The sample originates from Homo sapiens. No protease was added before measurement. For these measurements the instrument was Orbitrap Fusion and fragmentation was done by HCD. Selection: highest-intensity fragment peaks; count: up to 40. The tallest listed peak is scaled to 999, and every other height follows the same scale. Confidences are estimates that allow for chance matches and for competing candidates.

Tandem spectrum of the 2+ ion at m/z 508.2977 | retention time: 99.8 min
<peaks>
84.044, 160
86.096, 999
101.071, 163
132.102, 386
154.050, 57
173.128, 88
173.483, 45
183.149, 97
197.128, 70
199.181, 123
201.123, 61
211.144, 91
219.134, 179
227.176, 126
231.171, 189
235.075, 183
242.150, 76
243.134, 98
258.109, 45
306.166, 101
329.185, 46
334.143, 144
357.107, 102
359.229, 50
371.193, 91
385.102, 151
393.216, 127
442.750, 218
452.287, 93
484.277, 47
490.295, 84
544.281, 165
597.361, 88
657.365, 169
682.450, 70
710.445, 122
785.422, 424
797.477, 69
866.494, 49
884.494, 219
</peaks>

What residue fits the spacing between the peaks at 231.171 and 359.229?
Between the peaks lies a gap of 128.058, matching glutamine (Q), for which the residue mass is 128.059.

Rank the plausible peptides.
SM[Oxidation]VPLLQVI
Chance of being right: 99%
Close rivals: none found

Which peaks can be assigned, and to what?
84.044 (imm. Q-NH3), 86.096 (imm. L/I), 101.071 (imm. Q), 132.102 (y1+), 183.149 (internal PL-CO), 197.128 (internal VP), 199.181 (internal LL-CO), 211.144 (internal PL), 227.176 (internal LL), 231.171 (y2+), 235.075 (b2+), 242.150 (internal LQ), 334.143 (b3+), 359.229 (y3+), 452.287 (internal PLLQ), 544.281 (b5+), 657.365 (b6+), 682.450 (y6+), 785.422 (b7+), 884.494 (b8+)